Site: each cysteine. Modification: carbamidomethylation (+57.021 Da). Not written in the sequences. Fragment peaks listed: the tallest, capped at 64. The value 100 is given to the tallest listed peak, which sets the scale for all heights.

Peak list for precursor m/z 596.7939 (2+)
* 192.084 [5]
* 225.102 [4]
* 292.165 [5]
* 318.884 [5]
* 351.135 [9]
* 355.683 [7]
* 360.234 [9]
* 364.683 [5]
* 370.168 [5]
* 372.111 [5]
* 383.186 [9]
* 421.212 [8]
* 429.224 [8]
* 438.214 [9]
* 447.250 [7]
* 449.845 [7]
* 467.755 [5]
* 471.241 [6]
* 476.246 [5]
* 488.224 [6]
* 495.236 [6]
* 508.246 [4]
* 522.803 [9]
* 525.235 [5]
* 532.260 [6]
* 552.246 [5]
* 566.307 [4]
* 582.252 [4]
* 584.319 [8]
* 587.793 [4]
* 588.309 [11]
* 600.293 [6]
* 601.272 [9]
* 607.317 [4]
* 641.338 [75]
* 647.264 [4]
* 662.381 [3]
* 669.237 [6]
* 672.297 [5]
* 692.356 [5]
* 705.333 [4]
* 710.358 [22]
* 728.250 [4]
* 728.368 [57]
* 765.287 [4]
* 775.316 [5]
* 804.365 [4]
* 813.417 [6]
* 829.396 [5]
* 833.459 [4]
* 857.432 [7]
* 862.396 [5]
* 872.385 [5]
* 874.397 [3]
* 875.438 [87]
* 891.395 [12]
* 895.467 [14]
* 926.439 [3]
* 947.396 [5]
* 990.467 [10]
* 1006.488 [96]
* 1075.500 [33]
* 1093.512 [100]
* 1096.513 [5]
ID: VSMFSGHSGVGK
Certainty: 0.99
Molecular formula: C51H81N15O16S
Mass error: +2.2 ppm
Share of listed intensity explained: 67%
Cleavages seen: 8 of 11
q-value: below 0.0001
Measured neutral mass: 1191.573 Da
Fragment annotation: 355.683 y_8-H2O++; 364.683 y_8++; 429.224 y_9-H2O++; 438.214 y_9++; 447.250 y_5+; 495.236 b_10++; 552.246 b_5+; 566.307 y_6-H2O+; 584.319 y_6+; 587.793 precursor-H2O++; 641.338 y_7+; 710.358 y_8-H2O+; 728.368 y_8+; 857.432 y_9-H2O+; 872.385 b_9-H2O+; 875.438 y_9+; 1006.488 y_10+; 1075.500 y_11-H2O+; 1093.512 y_11+

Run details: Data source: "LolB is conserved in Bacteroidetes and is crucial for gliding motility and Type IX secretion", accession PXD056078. The sample was taken from Flavobacterium johnsoniae. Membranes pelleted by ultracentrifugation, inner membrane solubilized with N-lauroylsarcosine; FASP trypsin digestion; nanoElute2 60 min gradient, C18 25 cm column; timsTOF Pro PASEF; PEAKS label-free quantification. Protease for the digest: trypsin. Spectrometer: timsTOF Pro.